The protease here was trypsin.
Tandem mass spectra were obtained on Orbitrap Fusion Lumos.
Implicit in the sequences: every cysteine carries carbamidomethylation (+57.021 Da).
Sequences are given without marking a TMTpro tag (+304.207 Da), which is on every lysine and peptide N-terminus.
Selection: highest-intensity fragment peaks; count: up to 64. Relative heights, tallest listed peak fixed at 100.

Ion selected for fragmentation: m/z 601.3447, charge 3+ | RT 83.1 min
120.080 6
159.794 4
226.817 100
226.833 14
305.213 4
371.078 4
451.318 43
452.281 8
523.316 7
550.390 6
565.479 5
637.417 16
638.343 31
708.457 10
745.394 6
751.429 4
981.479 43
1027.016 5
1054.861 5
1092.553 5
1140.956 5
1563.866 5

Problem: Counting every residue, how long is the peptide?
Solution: The peptide has 11 residues.

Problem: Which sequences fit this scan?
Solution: FAN(deam)LDDLASVK (confidence 0.99)

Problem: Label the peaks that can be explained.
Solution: 451.318 [y1], 981.479 [b6], 638.343 [b3], 637.417 [y3], 708.457 [y4], 452.281 [b1], 523.316 [b2], 120.080 [immonium F], 550.390 [y2], 751.429 [b4], 305.213 [whole tag]

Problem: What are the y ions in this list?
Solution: y1, y2, y3 and y4.

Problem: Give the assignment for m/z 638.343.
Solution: m/z 638.343 is assigned as b3, that is, the first 3 residues (FAN), charge 1+.